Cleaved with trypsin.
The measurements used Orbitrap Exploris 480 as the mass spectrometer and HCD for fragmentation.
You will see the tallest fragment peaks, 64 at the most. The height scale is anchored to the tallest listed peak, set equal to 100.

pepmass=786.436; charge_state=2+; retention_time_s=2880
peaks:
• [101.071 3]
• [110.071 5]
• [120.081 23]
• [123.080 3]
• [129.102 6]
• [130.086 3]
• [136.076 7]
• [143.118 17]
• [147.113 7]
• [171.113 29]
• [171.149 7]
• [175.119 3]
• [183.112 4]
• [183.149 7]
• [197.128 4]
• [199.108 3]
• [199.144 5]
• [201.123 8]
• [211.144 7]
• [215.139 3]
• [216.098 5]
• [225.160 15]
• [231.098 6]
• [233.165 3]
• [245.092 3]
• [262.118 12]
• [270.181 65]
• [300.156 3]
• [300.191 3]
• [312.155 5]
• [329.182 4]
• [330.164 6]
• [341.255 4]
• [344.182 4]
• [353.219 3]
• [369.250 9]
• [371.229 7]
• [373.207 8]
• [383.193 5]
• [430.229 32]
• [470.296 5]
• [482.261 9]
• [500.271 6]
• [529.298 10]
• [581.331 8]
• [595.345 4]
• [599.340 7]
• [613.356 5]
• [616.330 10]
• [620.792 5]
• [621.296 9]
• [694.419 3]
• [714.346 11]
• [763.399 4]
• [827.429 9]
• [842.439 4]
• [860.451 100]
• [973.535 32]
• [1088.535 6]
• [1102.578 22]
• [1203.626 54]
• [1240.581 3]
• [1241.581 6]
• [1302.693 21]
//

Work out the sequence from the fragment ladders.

The uncharged mass of the precursor at m/z 786.436 (2+) is 1570.857 Da.

The y series is read from the C-terminus and starts from water plus a proton (19.018):
y1 147.113: +128.095 = K
y3 373.207: +226.094 = a gap, perhaps E + P
y4 430.229: +57.022 = G
y5 529.298: +99.069 = V
y6 616.330: +87.032 = S
y7 763.399: +147.069 = F
y8 860.451: +97.052 = P
y9 973.535: +113.084 = L/I
y10 1102.578: +129.043 = E
y11 1203.626: +101.048 = T
y12 1302.693: +99.067 = V
Difference between MH+ and the last y ion: 269.17 = a gap, perhaps L/I + R

b series, read from the N-terminus, starting from a proton (1.007):
b2 171.113: +170.106 = a gap, perhaps A + V, or G + L/I
b3 270.181: +99.068 = V
b4 369.250: +99.069 = V
b5 470.296: +101.046 = T
b6 599.340: +129.044 = E

Putting the steps together: [170.106 Da]VVTELPFSVG[226.094 Da]K. This is not a full sequence. Each L may be isoleucine.

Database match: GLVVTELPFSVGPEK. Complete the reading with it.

The gap of 170.106 is GL, calculated 170.106.
The gap of 226.094 is PE, calculated 226.095.
Peptide mass: 1570.861 Da (calculated).

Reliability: 99%
Fragment annotation: 147.113 is y1; 373.207 is y3; 430.229 is y4; 529.298 is y5; 616.330 is y6; 763.399 is y7; 860.451 is y8; 973.535 is y9; 1102.578 is y10; 1203.626 is y11; 1302.693 is y12; 171.113 is b2; 270.181 is b3; 369.250 is b4; 470.296 is b5; 599.340 is b6; 129.102 is y1-H2O; 130.086 is y1-NH3; 842.439 is y8-H2O; 581.331 is b6-H2O; 694.419 is b7-H2O; 143.118 is a2; 341.255 is a4; 171.149 is internal-VV-CO; 183.112 is internal-VT-H2O; 183.149 is internal-LP-CO; 199.144 is internal-VV; 201.123 is internal-VT; 211.144 is internal-LP; 231.098 is internal-TE; 300.191 is internal-VVT; 312.155 is internal-VTE-H2O; 330.164 is internal-VTE; 344.182 is internal-TEL; 383.193 is internal-VGPE; 120.081 is immonium F